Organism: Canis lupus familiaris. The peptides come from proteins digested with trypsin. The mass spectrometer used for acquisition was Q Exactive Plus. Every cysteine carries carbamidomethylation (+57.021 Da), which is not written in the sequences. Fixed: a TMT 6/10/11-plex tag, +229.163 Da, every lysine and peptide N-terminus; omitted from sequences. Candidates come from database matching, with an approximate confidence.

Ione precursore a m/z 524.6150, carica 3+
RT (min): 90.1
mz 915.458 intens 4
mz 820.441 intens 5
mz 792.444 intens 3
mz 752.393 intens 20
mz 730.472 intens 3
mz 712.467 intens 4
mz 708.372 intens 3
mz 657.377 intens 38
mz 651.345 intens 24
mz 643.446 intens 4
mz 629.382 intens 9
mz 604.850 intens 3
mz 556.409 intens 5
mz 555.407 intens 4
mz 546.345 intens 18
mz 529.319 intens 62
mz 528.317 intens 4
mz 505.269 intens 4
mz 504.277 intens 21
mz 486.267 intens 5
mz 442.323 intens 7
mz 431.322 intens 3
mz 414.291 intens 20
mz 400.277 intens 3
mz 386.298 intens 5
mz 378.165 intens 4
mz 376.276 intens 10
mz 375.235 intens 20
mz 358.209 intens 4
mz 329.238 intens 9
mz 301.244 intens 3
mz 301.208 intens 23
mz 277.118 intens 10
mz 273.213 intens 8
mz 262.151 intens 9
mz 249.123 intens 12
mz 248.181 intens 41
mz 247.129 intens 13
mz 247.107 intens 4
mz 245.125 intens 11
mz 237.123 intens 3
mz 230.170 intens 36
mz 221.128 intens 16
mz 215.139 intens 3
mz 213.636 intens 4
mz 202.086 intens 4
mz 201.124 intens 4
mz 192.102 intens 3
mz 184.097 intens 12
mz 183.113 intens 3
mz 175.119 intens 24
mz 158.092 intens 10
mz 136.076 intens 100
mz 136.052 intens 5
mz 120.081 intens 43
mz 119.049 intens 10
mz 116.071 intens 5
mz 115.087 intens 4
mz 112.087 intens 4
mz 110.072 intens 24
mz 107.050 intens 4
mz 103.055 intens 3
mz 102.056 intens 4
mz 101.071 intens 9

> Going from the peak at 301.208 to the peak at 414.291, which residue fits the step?
Difference 113.083, in line with leucine or isoleucine (L/I) (residue mass 113.084).

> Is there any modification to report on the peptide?
Modifications to report: none.

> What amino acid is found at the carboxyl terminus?
R = arginine.

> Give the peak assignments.
Imm-Q = 101.071 | Imm-E = 102.056 | Imm-R-17 = 112.087 | Imm-F = 120.081 | Imm-Y = 136.076 | y(1)-17 = 158.092 | y(1) = 175.119 | internal LS-18 = 183.113 | internal LS = 201.124 | internal TF-28 = 221.128 | whole tag = 230.170 | y(2)-17 = 245.125 | internal TF = 249.123 | y(2) = 262.151 | a(1) = 273.213 | internal FE = 277.118 | b(1) = 301.208 | y(3)-17 = 358.209 | y(3) = 375.235 | internal TFE = 378.165 | a(2) = 386.298 | b(2) = 414.291 | y(4)-18 = 486.267 | y(4) = 504.277 | b(3) = 529.319 | a(4) = 629.382 | y(5) = 651.345 | b(4) = 657.377 | y(6) = 752.393 | a(5) = 792.444 | b(5) = 820.441 | y(7) = 915.458

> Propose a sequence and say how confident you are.
AIDQYTFELSR
P(correct): 99%

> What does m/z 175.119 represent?
The annotation at m/z 175.119 is y(1), which stands for the last residue (R), charge 1+.